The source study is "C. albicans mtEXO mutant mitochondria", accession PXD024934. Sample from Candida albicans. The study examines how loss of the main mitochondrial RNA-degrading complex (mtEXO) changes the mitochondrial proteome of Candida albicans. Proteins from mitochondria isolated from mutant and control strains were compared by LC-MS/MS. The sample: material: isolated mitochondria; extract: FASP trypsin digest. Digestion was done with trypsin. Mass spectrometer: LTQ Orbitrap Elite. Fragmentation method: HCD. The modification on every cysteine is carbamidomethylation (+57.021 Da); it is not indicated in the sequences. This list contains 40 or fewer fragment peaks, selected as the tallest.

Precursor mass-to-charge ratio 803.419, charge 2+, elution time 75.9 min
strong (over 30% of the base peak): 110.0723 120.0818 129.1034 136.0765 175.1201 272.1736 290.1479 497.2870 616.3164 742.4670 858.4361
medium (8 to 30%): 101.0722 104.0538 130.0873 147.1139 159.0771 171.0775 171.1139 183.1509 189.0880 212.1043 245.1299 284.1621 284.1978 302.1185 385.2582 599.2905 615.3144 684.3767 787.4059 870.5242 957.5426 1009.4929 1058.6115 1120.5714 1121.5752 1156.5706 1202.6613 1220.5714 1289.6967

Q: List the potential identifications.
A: ASASSGSTSQPFLLPR
Chance of being right: 99%

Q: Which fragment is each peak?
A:
175.1201  y1
742.4670  y6
272.1736  y2
120.0818  immonium F
1202.6613  y11
212.1043  b3-H2O
385.2582  y3
159.0771  b2
1289.6967  y12
1058.6115  y9
101.0722  immonium Q
870.5242  y7

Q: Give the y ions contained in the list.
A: y1, y2, y3, y6, y7, y9, y11 and y12.